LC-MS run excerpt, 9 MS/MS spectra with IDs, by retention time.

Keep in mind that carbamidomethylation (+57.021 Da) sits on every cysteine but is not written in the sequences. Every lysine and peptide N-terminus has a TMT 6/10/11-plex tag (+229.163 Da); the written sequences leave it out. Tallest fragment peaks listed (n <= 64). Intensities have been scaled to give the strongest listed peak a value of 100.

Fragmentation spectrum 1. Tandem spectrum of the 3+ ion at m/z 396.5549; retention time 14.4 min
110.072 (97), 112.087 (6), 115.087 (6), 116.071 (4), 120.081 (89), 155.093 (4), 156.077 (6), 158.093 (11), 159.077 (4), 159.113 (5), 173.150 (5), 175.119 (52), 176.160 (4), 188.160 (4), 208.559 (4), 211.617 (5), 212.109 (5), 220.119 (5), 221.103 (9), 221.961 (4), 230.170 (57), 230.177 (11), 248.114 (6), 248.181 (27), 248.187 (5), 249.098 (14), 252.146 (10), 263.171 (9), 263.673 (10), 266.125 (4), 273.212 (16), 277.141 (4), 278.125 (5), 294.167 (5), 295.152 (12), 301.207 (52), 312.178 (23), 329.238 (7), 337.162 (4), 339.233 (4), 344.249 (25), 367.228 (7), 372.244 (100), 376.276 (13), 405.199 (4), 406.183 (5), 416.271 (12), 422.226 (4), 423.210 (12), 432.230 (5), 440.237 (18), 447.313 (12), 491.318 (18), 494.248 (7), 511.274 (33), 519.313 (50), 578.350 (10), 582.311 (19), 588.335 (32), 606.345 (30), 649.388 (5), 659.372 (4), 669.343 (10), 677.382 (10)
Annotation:
y1 175.12
y2 312.18
y3 440.24
y4 511.27
y5 582.31
y6 669.34
b1 301.21
b2 372.24
b3 519.31
b4 606.35
b5 677.38
y1-NH3 158.09
y2-H2O 294.17
y2-NH3 295.15
y3-H2O 422.23
y3-NH3 423.21
y3-NH3++ 212.11
y4-NH3 494.25
b4-H2O 588.34
b5-H2O 659.37
a1 273.21
a2 344.25
a3 491.32
a4 578.35
a5 649.39
internal SA 159.08
internal QH 266.13
internal AQH 337.16
immonium H 110.07
immonium R-NH3 112.09
immonium F 120.08
tag ion 230.17
Interpretation: AAFSAAQHR
Conf.: 0.99
Elemental formula: C49[13C]4H83N16[15N]O14 | Calculated monoisotopic mass: 1186.6410 Da | Measured neutral mass: 1186.643 Da

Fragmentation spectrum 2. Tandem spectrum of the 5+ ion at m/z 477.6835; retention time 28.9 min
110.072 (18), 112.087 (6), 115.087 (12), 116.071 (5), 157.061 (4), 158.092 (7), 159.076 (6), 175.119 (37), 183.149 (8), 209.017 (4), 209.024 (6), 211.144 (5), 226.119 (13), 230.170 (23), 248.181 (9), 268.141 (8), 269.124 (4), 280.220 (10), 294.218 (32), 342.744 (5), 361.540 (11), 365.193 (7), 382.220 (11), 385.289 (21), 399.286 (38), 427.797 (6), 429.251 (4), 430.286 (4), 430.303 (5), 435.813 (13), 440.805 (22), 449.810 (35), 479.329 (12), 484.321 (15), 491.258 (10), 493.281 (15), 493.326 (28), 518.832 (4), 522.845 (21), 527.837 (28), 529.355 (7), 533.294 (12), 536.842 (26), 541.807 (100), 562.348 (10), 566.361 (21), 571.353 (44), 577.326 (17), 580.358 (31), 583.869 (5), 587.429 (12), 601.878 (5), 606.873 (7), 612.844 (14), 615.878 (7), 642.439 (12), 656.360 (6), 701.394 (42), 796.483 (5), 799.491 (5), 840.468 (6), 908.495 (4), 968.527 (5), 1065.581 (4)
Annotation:
y1 175.12
y4 491.26
y6 701.39
y7++ 429.25
y8++ 493.28
y9++ 541.81
y9+++ 361.54
y10++ 577.33
y11++ 612.84
y12++ 656.36
b1 587.43
b1++ 294.22
b2++ 342.74
b3++ 399.29
b4++ 449.81
b5++ 493.33
b6++ 536.84
b7++ 580.36
b8++ 615.88
y1-NH3 158.09
y7-NH3 840.47
y8-NH3 968.53
y9-NH3 1065.58
y9-NH3++ 533.29
b4-H2O++ 440.81
b5-H2O++ 484.32
b6-H2O++ 527.84
b7-H2O++ 571.35
b8-H2O++ 606.87
internal SA 159.08
internal PL-CO 183.15
internal PL 211.14
internal PQ 226.12
internal PQR 382.22
immonium R-NH3 112.09
tag ion 230.17
Interpretation: KPLTSSSAAPQRPISTQR as its M+1 isotope
Conf.: 0.99
Elemental formula: C97[13C]8H181N29[15N]2O31 | Calculated monoisotopic mass: 2382.3749 Da | Measured neutral mass: 2383.381 Da (M+1 peak)

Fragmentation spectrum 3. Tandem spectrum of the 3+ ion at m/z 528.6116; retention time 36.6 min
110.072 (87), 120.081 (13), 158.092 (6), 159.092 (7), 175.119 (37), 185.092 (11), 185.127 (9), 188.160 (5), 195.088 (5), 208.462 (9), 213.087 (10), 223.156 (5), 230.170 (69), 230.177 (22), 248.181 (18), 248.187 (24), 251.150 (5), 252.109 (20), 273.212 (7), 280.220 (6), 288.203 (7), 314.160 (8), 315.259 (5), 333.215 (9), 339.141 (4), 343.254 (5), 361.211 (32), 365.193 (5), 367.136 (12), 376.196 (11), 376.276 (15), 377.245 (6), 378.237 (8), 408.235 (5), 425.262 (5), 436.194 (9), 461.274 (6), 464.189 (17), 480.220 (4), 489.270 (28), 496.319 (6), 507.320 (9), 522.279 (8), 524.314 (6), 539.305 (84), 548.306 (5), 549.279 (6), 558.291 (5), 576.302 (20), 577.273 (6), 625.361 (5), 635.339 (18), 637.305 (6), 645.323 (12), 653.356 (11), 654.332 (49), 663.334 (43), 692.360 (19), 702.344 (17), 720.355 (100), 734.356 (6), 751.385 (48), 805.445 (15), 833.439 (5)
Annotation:
y1 175.12
y2 288.20
y3 425.26
y5 539.31
y6 654.33
y7 751.39
y7++ 376.20
b1 361.21
b2 489.27
b3 576.30
b4 663.33
b5 720.36
b6 833.44
y1-NH3 158.09
y3-NH3 408.24
y5-NH3 522.28
y6-NH3 637.31
y7-NH3 734.36
b3-H2O 558.29
b4-H2O 645.32
b5-H2O 702.34
a1 333.22
a2 461.27
a3 548.31
a4 635.34
a5 692.36
a6 805.45
internal PN[+0.9840]-CO 185.09
internal GH 195.09
internal PN[+0.9840] 213.09
internal HI-CO 223.16
internal HI 251.15
internal GGH 252.11
internal GGHI 365.19
internal N[+0.9840]GGH 367.14
internal PN[+0.9840]GGH 464.19
internal PN[+0.9840]GGHI 577.27
immonium H 110.07
tag ion 230.17
Interpretation: MQSSGIPN[+0.9840]GGHIR
Conf.: 0.90
Elemental formula: C63[13C]4H111N20[15N]O21S | Calculated monoisotopic mass: 1582.8089 Da | Measured neutral mass: 1582.813 Da

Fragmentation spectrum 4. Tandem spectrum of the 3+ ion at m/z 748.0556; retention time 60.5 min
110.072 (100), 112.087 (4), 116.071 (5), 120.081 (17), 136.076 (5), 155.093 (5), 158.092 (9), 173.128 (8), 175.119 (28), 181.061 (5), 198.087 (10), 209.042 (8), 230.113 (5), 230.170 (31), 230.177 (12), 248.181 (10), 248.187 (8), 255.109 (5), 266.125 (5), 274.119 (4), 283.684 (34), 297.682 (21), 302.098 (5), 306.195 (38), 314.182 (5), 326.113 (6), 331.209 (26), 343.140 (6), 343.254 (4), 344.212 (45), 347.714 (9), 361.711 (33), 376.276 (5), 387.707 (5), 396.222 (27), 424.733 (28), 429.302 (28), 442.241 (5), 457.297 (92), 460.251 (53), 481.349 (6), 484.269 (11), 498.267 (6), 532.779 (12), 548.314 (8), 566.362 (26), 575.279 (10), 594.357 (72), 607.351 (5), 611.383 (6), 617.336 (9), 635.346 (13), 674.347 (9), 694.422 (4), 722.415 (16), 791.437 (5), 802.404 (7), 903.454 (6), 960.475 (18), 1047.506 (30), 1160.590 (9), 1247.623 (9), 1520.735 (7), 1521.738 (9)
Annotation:
y1 175.12
y3 331.21
y4 460.25
y5 575.28
y6 674.35
y7 802.40
y8 903.45
y9 960.48
y10 1047.51
y11 1160.59
y12 1247.62
y15 1520.74
b1 344.21
b2 457.30
b3 594.36
b3++ 297.68
b4 722.42
b4++ 361.71
b5 791.44
b5++ 396.22
b6++ 424.73
b7++ 498.27
y1-NH3 158.09
y3-NH3 314.18
y4-H2O 442.24
b5-NH3++ 387.71
b8-H2O++ 532.78
a2 429.30
a3 566.36
a4 694.42
internal QS[-18.0106] 198.09
internal TQ 230.11
internal QS[-18.0106]G 255.11
internal HQ 266.13
internal S[-18.0106]GF 274.12
internal DEG 302.10
immonium H 110.07
immonium R-NH3 112.09
immonium F 120.08
tag ion 230.17
y15 13C 1521.74
Interpretation: NLHQS[-18.0106]GFSLSGTQVDEGVR
Conf.: 0.90
Elemental formula: C93[13C]4H153N28[15N]O32 | Calculated monoisotopic mass: 2241.1341 Da | Measured neutral mass: 2241.145 Da

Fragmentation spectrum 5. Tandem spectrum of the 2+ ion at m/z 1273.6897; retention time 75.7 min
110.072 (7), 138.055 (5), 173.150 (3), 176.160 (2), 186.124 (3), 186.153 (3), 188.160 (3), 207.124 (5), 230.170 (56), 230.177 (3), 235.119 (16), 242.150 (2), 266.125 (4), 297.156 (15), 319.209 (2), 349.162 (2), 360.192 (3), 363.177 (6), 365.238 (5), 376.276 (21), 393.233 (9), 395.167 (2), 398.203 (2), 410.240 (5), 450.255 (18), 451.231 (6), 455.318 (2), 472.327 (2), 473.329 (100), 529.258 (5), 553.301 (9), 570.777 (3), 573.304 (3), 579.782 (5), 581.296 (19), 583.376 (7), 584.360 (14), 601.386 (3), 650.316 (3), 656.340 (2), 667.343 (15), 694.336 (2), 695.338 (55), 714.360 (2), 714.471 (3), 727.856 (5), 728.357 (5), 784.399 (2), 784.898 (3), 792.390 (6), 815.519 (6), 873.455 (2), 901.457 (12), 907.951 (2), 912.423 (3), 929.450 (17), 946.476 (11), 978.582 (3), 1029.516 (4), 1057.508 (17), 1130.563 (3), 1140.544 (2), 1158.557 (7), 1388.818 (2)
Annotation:
y1 376.28
y2 473.33
y3 601.39
y4 714.47
y5 815.52
y6 978.58
b1 393.23
b2 450.26
b3 581.30
b4 695.34
b5 792.39
b6 929.45
b7 1057.51
b8 1158.56
b11++ 727.86
b12++ 784.40
y2-H2O 455.32
y3-H2O 583.38
y3-NH3 584.36
b6-NH3 912.42
b8-H2O 1140.54
a1 365.24
a3 553.30
a4 667.34
a6 901.46
a7 1029.52
a8 1130.56
internal PH-CO 207.12
internal PH 235.12
internal QL 242.15
internal HQ 266.13
internal PAQ 297.16
internal NPH 349.16
internal PHQ 363.18
internal QTPA 398.20
internal PAQL 410.24
internal PAQLY 573.30
immonium H 110.07
tag ion 230.17
b11++ 13C 728.36
b12++ 13C 784.90
Interpretation: YGMNPHQTPAQLYTLQPK as its M+1 isotope
Conf.: 0.99
Elemental formula: C110[13C]8H183N27[15N]2O31S | Calculated monoisotopic mass: 2544.3565 Da | Measured neutral mass: 2545.365 Da (M+1 peak)

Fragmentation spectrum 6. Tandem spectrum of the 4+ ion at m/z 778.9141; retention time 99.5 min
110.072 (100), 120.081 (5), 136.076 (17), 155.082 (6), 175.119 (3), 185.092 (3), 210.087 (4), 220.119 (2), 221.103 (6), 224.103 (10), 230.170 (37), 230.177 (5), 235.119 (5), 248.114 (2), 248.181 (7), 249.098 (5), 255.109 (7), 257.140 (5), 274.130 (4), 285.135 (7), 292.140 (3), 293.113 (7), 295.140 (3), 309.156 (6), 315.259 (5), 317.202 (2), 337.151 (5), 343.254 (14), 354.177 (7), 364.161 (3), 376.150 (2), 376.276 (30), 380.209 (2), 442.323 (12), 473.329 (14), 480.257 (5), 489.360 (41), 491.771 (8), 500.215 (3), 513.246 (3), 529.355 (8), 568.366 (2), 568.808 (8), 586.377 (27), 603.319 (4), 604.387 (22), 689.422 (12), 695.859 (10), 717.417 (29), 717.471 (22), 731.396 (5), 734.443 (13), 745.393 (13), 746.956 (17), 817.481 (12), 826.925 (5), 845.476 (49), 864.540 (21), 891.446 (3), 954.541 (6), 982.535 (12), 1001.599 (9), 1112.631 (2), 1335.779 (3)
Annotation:
y1 376.28
y2 489.36
y3 604.39
y4 717.47
y5 864.54
y6 1001.60
b1 343.25
b2 442.32
b3 529.36
b4 586.38
b5 717.42
b6 845.48
b7 982.54
b7++ 491.77
b9++ 568.81
b10++ 603.32
b13++ 695.86
b14++ 745.39
b15++ 826.93
b16++ 891.45
y7-NH3 1112.63
b4-H2O 568.37
a1 315.26
a5 689.42
a6 817.48
a7 954.54
internal PG 155.08
internal PGS[-18.0106] 224.10
internal HP 235.12
internal GS[-18.0106]AG 255.11
internal HF-CO 257.14
internal HF 285.14
internal HPG 292.14
internal YE 293.11
internal PGS[-18.0106]A 295.14
internal HFID 513.25
immonium H 110.07
immonium F 120.08
immonium Y 136.08
tag ion 230.17
Interpretation: LVSGMQHPGS[-18.0106]AGGVYETTQHFIDIK
Conf.: 0.90
Elemental formula: C134[13C]8H220N34[15N]2O40S | Calculated monoisotopic mass: 3111.6217 Da | Measured neutral mass: 3111.627 Da

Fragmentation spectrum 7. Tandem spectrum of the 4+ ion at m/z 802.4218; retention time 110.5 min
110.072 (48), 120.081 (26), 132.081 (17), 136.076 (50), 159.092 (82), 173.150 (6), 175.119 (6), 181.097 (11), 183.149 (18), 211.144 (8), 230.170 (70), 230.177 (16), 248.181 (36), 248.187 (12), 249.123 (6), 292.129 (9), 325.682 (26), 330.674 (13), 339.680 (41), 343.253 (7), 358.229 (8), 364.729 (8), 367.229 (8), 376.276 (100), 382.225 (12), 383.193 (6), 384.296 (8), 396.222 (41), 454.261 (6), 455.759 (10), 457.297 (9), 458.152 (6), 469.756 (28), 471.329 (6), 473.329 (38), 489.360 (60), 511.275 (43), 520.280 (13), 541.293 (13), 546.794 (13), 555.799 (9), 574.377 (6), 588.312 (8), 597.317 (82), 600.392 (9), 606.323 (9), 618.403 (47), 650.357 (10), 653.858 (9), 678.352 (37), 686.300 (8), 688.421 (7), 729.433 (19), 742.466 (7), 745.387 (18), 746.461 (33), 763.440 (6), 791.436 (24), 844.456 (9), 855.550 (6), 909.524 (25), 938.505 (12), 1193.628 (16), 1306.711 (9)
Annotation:
y1 376.28
y2 489.36
y3 618.40
y4 746.46
y5 909.52
b1 367.23
b2 454.26
b3 541.29
b4 678.35
b4++ 339.68
b5 791.44
b5++ 396.22
b6 938.51
b6++ 469.76
b7++ 520.28
b8++ 555.80
b9++ 606.32
y3-H2O 600.39
y4-NH3 729.43
y4-H2O++ 364.73
b4-H2O++ 330.67
b7-H2O++ 511.28
b8-H2O++ 546.79
b9-H2O 1193.63
b9-H2O++ 597.32
b10-H2O 1306.71
b10-H2O++ 653.86
a4 650.36
a5 763.44
internal IP-CO 183.15
internal IP 211.14
internal FT 249.12
internal YQ 292.13
internal PLN[+0.9840]G 383.19
immonium H 110.07
immonium F 120.08
immonium Y 136.08
immonium W 159.09
tag ion 230.17
Interpretation: HSSHLFTATIPLN[+0.9840]GTSDTWYQELK as its M+1 isotope
Conf.: 0.90
Elemental formula: C140[13C]8H223N33[15N]2O44 | Calculated monoisotopic mass: 3204.6497 Da | Measured neutral mass: 3205.658 Da (M+1 peak)

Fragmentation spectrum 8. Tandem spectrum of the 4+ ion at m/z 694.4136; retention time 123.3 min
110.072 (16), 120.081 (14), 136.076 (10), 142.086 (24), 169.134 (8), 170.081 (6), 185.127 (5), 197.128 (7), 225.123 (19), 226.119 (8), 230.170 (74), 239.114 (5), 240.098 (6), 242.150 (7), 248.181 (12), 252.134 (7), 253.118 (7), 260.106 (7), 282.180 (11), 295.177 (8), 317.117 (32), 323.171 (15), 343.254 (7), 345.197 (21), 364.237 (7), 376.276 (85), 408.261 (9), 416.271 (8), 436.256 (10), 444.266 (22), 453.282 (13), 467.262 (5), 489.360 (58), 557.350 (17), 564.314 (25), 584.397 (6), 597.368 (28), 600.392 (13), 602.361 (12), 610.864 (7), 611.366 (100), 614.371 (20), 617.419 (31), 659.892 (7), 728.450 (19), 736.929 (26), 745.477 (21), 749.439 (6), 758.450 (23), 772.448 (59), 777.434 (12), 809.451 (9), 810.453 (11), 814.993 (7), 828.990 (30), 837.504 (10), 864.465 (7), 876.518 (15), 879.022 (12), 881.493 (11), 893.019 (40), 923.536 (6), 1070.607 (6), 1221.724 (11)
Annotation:
y1 376.28
y2 489.36
y3 617.42
y4 745.48
y5 876.52
b1 345.20
b2 444.27
b3 557.35
b4 614.37
b5 777.43
b6 864.47
b7 1221.72
b7++ 611.37
b8++ 659.89
b10++ 736.93
b11++ 772.45
b12++ 828.99
b13++ 893.02
y3-NH3 600.39
y4-NH3 728.45
b7-H2O++ 602.36
b16-NH3++ 1070.61
a2 416.27
a5 749.44
internal AL 185.13
internal PGA 226.12
internal LQ 242.15
internal PPG 252.13
internal MQ 260.11
internal PPGA 323.17
internal PPGAL 436.26
internal PGALQ 467.26
internal PPGALQ 564.31
immonium Y 136.08
tag ion 230.17
Interpretation: DVLGYSKPPGALQLMQQLK as its M+1 isotope
Conf.: 0.99
Elemental formula: C118[13C]12H216N27[15N]3O33S | Calculated monoisotopic mass: 2772.6180 Da | Measured neutral mass: 2773.625 Da (M+1 peak)

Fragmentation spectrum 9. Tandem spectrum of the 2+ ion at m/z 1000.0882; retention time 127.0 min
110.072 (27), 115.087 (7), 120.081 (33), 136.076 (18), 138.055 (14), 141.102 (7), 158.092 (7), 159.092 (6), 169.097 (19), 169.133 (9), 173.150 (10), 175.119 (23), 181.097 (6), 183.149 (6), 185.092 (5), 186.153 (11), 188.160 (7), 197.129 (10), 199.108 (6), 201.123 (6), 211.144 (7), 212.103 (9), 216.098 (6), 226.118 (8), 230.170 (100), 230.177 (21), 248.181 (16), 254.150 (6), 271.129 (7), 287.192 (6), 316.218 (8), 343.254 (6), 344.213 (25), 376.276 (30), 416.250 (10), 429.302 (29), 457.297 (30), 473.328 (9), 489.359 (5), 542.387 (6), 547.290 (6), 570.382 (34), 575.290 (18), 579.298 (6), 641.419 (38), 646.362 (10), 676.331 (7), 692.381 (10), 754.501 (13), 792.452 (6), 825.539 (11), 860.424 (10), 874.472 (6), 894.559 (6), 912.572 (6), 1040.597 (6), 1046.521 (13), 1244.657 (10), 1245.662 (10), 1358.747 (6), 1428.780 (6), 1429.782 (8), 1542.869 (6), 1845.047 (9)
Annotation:
y1 175.12
y6 575.29
y9 860.42
y13 1244.66
y15 1428.78
b1 287.19
b2 344.21
b3 457.30
b4 570.38
b5 641.42
b6 754.50
b7 825.54
b8 912.57
y1-NH3 158.09
b8-H2O 894.56
a2 316.22
a3 429.30
a4 542.39
tag ion 230.17
y13 13C 1245.66
y15 13C 1429.78
Interpretation: GGILAIASLIGVEGGNATR as its M+1 isotope
Conf.: 0.99
Elemental formula: C84[13C]4H153N24[15N]O27 | Calculated monoisotopic mass: 1997.1472 Da | Measured neutral mass: 1998.162 Da (M+1 peak)

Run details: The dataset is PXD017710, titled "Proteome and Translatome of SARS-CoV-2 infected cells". Taxonomy: Homo sapiens. Human cells were infected with SARS-CoV-2 and their proteome and translatome were profiled at 2, 6, 10 and 24 hours after infection. Samples were multiplexed with TMT labelling, with a bridge channel of control sample, and the pooled multiplex was fractionated by high-pH reversed-phase chromatography. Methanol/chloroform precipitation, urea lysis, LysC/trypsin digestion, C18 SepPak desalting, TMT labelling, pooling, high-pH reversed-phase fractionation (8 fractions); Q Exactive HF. Conditions of this sample: run type: fraction series; material: cells; fraction: 8. The peptides result from digestion with trypsin. Peptides were fragmented with HCD and the spectra were recorded on Q Exactive HF.